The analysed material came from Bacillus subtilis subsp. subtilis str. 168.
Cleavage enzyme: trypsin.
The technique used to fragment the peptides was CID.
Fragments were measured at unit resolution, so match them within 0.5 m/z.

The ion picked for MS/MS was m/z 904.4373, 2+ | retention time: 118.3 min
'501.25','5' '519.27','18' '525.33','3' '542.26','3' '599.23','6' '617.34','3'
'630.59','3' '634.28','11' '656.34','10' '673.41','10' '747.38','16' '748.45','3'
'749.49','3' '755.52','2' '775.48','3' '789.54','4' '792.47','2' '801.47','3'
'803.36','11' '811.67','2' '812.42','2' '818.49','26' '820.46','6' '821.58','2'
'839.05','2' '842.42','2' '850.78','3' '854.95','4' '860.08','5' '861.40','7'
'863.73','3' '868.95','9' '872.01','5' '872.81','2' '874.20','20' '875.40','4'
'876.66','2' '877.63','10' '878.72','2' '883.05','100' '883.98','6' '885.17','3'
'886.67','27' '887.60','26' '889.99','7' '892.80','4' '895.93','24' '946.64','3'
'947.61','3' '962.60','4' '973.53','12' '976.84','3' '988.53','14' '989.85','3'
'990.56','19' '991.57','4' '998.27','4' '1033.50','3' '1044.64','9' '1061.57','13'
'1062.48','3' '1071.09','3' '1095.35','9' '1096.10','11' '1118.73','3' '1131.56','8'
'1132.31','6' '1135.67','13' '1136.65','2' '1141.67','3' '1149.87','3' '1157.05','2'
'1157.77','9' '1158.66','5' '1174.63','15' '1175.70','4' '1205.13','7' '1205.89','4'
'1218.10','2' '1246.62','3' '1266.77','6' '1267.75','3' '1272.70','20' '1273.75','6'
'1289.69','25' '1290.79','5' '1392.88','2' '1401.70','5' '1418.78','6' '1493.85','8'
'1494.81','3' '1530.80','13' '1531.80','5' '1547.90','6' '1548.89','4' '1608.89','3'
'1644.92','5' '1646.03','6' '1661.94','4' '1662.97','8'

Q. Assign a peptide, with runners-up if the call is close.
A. (+43.01)-RDNLMFGLALDEENK
Match confidence: probable, 85%

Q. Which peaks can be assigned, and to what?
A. 501.25: y4-18, 519.27: y4, 525.33: b4-17, 542.26: b4, 617.34: y5-17, 634.28: y5, 656.34: b5-17, 673.41: b5, 747.38: y6, 748.45: y6 iso1, 792.47: a6, 801.47: y7-17, 803.36: b6-17, 818.49: y7, 820.46: b6, 821.58: b6 iso1, 973.53: b8-17, 988.53: y9, 990.56: b8, 991.57: b8 iso1, 1044.64: b9-17, 1061.57: b9, 1062.48: b9 iso1, 1135.67: y10, 1136.65: y10 iso1, 1174.63: b10, 1175.70: b10 iso1, 1272.70: b11-17, 1273.75: b11-17 iso1, 1289.69: b11, 1290.79: b11 iso1, 1401.70: b12-17, 1418.78: b12, 1493.85: y13, 1494.81: y13 iso1, 1530.80: b13-17, 1531.80: b13-17 iso1, 1547.90: b13, 1548.89: b13 iso1, 1608.89: y14, 1661.94: b14

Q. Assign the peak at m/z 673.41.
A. Peak m/z 673.41 -> b5: the first 5 residues (RDNLM), charge 1+.

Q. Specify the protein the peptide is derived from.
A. Uncharacterized protein YpmA (ypmA, P54395), residues 32 to 46.

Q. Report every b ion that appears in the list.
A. b4, b5, b6, b8, b9, b10, b11, b12, b13 and b14.

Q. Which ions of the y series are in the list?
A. y4, y5, y6, y7, y9, y10, y13 and y14.